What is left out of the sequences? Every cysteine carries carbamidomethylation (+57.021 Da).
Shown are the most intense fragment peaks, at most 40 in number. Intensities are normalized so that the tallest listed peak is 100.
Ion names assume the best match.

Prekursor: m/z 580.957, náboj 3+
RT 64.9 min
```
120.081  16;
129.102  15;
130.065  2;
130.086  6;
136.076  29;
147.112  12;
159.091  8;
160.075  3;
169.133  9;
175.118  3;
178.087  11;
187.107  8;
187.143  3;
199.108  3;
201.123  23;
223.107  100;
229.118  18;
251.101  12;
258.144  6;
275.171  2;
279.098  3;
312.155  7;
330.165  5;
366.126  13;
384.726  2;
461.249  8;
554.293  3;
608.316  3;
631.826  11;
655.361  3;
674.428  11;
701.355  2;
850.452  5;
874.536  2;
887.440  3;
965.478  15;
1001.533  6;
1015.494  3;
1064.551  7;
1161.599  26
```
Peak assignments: 147.112: y1+, 275.171: y2+, 461.249: y3+, 608.316: y4+, 850.452: y5+, 965.478: y6+, 1064.551: y7+, 1161.599: y8+, 631.826: y9++, 251.101: b2+, 366.126: b3+, 129.102: y1-H2O+, 130.086: y1-NH3+, 258.144: y2-NH3+, 223.107: a2+, 199.108: internal-TP, 201.123: internal-DL-CO, 229.118: internal-DL, 279.098: internal-YD, 312.155: internal-PVD, 330.165: internal-DLT, 554.293: internal-PVDK(gg), 701.355: internal-PVDK(gg)F, 887.440: internal-PVDK(gg)FW, 120.081: imm(F), 136.076: imm(Y), 159.091: imm(W)
Candidate sequences:
1) SYDLTPVDK(gg)FWQK [very strong, 99%]
Calculated monoisotopic mass: 1739.8519 Da | Intensity explained: 85% | Cleavages seen: 11 of 12 | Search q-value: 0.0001 | Source protein: Sec1 family domain-containing protein 1 (Scfd1, Q8BRF7) | Location: 313-325 | Protein's organism: Mus musculus | Measured neutral mass: 1739.849 Da

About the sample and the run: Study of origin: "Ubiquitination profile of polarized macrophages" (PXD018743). The analysed material came from Mus musculus. Sample conditions: material: macrophages; treatment: lipopolysaccharide; extract: K-ε-GG ubiquitin remnant peptide enrichment. Proteolysis was carried out with trypsin. Tandem mass spectra were obtained on Q Exactive by means of HCD fragmentation.